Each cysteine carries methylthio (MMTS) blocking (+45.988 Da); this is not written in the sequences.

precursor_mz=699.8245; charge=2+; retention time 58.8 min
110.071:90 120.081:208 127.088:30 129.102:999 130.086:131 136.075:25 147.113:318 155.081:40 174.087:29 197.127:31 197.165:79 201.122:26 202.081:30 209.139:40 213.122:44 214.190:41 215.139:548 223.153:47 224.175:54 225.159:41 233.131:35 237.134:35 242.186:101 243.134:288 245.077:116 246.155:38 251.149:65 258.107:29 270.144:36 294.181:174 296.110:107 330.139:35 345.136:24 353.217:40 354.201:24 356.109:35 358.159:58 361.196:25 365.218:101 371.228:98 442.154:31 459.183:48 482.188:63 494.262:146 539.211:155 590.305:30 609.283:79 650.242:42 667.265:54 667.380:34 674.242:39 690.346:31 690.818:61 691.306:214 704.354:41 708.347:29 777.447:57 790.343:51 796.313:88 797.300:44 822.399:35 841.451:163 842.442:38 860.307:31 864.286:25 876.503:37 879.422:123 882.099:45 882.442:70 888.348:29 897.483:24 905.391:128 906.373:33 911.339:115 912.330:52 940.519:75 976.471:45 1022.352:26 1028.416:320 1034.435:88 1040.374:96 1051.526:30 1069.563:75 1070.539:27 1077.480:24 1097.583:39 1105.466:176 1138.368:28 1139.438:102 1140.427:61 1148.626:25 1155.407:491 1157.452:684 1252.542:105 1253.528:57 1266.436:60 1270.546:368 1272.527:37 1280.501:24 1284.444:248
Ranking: {"KLECGNVDEAFK": "99%"}
Error: +1.8 ppm | Intensity explained: 53% | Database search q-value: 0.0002 | Protein: Aldehyde oxidase 1 (Aox1, Q9Z0U5) | Protein positions: 717-728 | Taxon: Rattus norvegicus
Peak labels:
ion	m/z
y1	147.113
y2	294.181
y3	365.218
y4	494.262
y5	609.283
y6	708.347
y7	822.399
y8	879.422
y9	1028.416
y10	1157.452
y11	1270.546
b2	242.186
b3	371.228
b8	905.391
b9	1034.435
b10	1105.466
b11	1252.542
y1-H2O	129.102
y1-NH3	130.086
y6-H2O	690.346
y10-H2O	1139.438
y10-NH3	1140.427
y11-NH3	1253.528
b2-H2O	224.175
b2-NH3	225.159
b3-H2O	353.217
b3-NH3	354.201
b8-NH3	888.348
a2	214.190
prec-H2O++	690.818
prec-NH3++	691.306
internal-DE	245.077
immonium F	120.081
Probable co-eluting peptide: IEDEDEQGWCK (2+, m/z 699.27): b2 243.134, y2 296.110, b3 358.159, y3 482.188, y4 539.211, y5 667.265, y6 796.313, y7 911.339, y8 1040.374, y9 1155.407, y10 1284.444

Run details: The sample was obtained from Rattus norvegicus. Recorded for this sample: strain: BXH6 recombinant inbred; material: liver; genotype: wild type. enzyme=trypsin. These are HCD spectra acquired on Orbitrap Exploris 480.